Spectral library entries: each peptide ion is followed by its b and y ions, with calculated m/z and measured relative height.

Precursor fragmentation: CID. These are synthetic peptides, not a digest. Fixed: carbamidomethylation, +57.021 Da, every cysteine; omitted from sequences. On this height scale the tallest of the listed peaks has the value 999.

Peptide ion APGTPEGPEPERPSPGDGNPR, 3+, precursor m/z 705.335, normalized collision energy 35
226.119 / 4 <b3>; 272.172 / 6 <y2>; 308.146 / 1 <y6++>; 327.166 / 87 <b4>; 356.672 / 5 <y7++>; 386.215 / 1 <y3>; 400.188 / 1 <y8++>; 424.219 / 5 <b5>;
443.236 / 186 <y4>; 448.715 / 4 <y9++>; 526.765 / 43 <y10++>; 553.262 / 25 <b6>; 558.263 / 3 <y5>; 591.286 / 2 <y11++>; 609.791 / 52 <b12++>; 610.283 / 52 <b7>;
615.284 / 4 <y6>; 658.318 / 2 <b13++>; 704.334 / 1 <y13++>; 712.337 / 12 <y7>; 750.360 / 1 <b15++>; 752.861 / 140 <y14++>; 778.871 / 2 <b16++>; 781.371 / 187 <y15++>;
799.369 / 2 <y8>; 836.378 / 202 <b9>; 836.384 / 202 <b17++>; 845.893 / 77 <y16++>; 864.895 / 3 <b18++>; 894.419 / 999 <y17++>; 921.916 / 15 <b19++>; 933.431 / 1 <b10>;
944.943 / 58 <y18++>; 970.443 / 2 <b20++>; 973.454 / 286 <y19++>; 1021.980 / 15 <y20++>; 1052.523 / 6 <y10>; 1062.474 / 14 <b11>; 1218.575 / 2 <b12>; 1278.619 / 3 <y12>;
1402.660 / 1 <b14>; 1407.661 / 1 <y13>; 1499.713 / 1 <b15>; 1504.714 / 5 <y14>

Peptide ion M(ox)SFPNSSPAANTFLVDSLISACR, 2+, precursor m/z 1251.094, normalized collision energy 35
382.143 / 30 <b3>; 406.187 / 32 <y3>; 479.196 / 20 <b4>; 493.219 / 251 <y4>; 593.239 / 21 <b5>; 606.303 / 74 <y5>; 640.837 / 15 <y11++>; 680.271 / 41 <b6>;
719.387 / 61 <y6>; 767.303 / 43 <b7>; 806.419 / 210 <y7>; 819.419 / 23 <y15++>; 864.356 / 29 <b8>; 867.946 / 42 <y16++>; 911.462 / 20 <y17++>; 921.446 / 500 <y8>;
935.393 / 39 <b9>; 1006.430 / 63 <b10>; 1020.514 / 225 <y9>; 1060.526 / 999 <y20++>; 1120.473 / 73 <b11>; 1133.598 / 547 <y10>; 1134.060 / 547 <y21++>; 1177.576 / 66 <y22++>;
1221.521 / 72 <b12>; 1280.667 / 142 <y11>; 1368.589 / 55 <b13>; 1381.714 / 112 <y12>; 1481.673 / 65 <b14>; 1495.757 / 233 <y13>; 1566.794 / 184 <y14>; 1580.741 / 149 <b15>;
1637.832 / 74 <y15>; 1695.768 / 81 <b16>; 1734.884 / 707 <y16>; 1782.800 / 15 <b17>; 1821.916 / 200 <y17>; 1895.884 / 33 <b18>; 1908.948 / 91 <y18>

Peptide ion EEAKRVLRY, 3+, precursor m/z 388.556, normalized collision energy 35
182.081 / 29 <y1>; 226.137 / 1 <y3++>; 259.092 / 67 <b2>; 275.671 / 4 <y4++>; 307.666 / 15 <b5++>; 338.182 / 13 <y2>; 353.722 / 339 <y5++>; 413.743 / 1 <b7++>;
417.769 / 188 <y6++>; 451.266 / 72 <y3>; 453.288 / 999 <y7++>; 458.225 / 7 <b4>; 491.793 / 512 <b8++>; 517.809 / 85 <y8++>; 550.335 / 64 <y4>

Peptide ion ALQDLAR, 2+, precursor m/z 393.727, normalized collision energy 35
175.119 / 65 <y1>; 185.128 / 332 <b2>; 237.637 / 1 <y4++>; 246.156 / 104 <y2>; 301.666 / 618 <y5++>; 313.187 / 127 <b3>; 358.208 / 99 <y6++>; 359.240 / 186 <y3>;
428.214 / 90 <b4>; 474.267 / 475 <y4>; 541.298 / 51 <b5>; 602.326 / 999 <y5>; 612.335 / 38 <b6>; 715.410 / 5 <y6>

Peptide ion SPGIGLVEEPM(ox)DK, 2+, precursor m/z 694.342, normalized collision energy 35
242.114 / 85 <b3>; 262.140 / 11 <y2>; 355.198 / 133 <b4>; 382.660 / 1 <y6++>; 409.175 / 11 <y3>; 412.219 / 56 <b5>; 432.194 / 5 <y7++>; 488.736 / 29 <y8++>;
506.228 / 375 <y4>; 517.247 / 9 <y9++>; 525.303 / 131 <b6>; 573.789 / 14 <y10++>; 602.300 / 65 <y11++>; 624.372 / 212 <b7>; 635.271 / 217 <y5>; 650.826 / 170 <y12++>;
753.414 / 142 <b8>; 764.313 / 476 <y6>; 863.382 / 516 <y7>; 882.457 / 231 <b9>; 976.466 / 158 <y8>; 979.509 / 5 <b10>; 1033.487 / 999 <y9>; 1126.545 / 20 <b11>;
1146.571 / 52 <y10>; 1203.593 / 84 <y11>; 1241.572 / 42 <b12>; 1300.645 / 2 <y12>

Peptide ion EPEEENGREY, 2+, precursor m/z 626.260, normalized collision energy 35
182.081 / 113 <y1>; 227.103 / 6 <b2>; 311.124 / 171 <y2>; 319.648 / 5 <y5++>; 356.145 / 6 <b3>; 384.170 / 9 <y6++>; 467.225 / 437 <y3>; 471.202 / 1 <b8++>;
485.188 / 22 <b4>; 513.212 / 170 <y8++>; 524.246 / 836 <y4>; 535.723 / 46 <b9++>; 561.739 / 37 <y9++>; 614.230 / 12 <b5>; 638.289 / 999 <y5>; 728.273 / 8 <b6>;
767.332 / 728 <y6>; 785.295 / 2 <b7>; 896.374 / 286 <y7>; 941.396 / 20 <b8>; 1025.417 / 46 <y8>; 1070.438 / 10 <b9>; 1122.470 / 1 <y9>